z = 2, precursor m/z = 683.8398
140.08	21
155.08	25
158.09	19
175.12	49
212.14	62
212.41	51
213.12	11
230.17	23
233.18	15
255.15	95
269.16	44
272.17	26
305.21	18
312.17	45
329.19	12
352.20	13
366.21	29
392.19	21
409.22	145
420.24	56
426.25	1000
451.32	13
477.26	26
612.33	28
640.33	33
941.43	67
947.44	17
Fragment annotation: 175.12 [y1 +R] | 272.17 [y2 +P] | 329.19 [y3 +G] | 426.25 [y4 +P] | 947.44 [y8] | 420.24 [b1 +[TMTpro]-D] | 477.26 [b2 +G] | 640.33 [b3 +Y] | 941.43 [b5 +WD] | 158.09 [y1-NH3] | 255.15 [y2-NH3] | 312.17 [y3-NH3] | 409.22 [y4-NH3] | 612.33 [a3] | 155.08 [int(PG)] | 305.21 [whole tag]
Suggested sequence: [TMTpro]-DGYWDPGPR - high, 99%
Modifications: a TMTpro tag on the N-terminus
Elemental formula: C56[13C]7H88N14[15N]2O18
Monoisotopic mass: 1365.6638 Da
Error: +0.9 ppm
Backbone bonds with an ion: 7 of 8
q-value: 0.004
From protein: P-type phospholipid transporter (Abca1, A0A8I5ZLK5)
Protein positions: 571-579
Organism: Rattus norvegicus
Stretches of unproven order: W4-D5

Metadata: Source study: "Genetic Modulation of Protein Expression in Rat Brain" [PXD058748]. The specimen is from Rattus norvegicus. Sample details: material: whole brain. Digestion protease: trypsin. Mass spectrometer Orbitrap Fusion, fragmentation HCD.